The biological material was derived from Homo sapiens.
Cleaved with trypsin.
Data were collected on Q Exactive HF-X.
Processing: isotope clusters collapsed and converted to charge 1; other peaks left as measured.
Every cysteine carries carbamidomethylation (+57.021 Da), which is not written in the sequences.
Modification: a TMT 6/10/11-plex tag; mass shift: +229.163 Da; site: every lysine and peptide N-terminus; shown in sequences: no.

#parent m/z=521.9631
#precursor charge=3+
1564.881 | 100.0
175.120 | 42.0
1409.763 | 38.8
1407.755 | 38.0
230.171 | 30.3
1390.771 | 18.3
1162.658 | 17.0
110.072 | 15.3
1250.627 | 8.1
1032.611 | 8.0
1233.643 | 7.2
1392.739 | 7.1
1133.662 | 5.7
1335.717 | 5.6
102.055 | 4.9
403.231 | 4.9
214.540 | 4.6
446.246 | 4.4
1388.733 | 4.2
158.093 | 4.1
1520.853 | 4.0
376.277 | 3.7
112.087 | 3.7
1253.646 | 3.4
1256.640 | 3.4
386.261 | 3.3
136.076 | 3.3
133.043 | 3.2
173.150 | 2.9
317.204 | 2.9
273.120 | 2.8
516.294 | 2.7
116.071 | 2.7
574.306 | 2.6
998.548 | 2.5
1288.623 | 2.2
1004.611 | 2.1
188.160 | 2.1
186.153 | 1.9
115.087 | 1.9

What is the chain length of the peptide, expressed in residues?
9 residues.

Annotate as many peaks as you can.
102.055 = imm E; 112.087 = imm R-NH3; 158.093 = y1-NH3+; 175.120 = y1+; 230.171 = cleaved tag; 273.120 = y2-NH3+; 317.204 = b1+; 403.231 = y3+; 446.246 = b2+; 516.294 = precursor-NH3+++; 574.306 = b3+; 1004.611 = a5+; 1032.611 = b5+

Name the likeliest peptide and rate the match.
1. SEQTKEIDR: confident, 99%

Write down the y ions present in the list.
y1 and y3.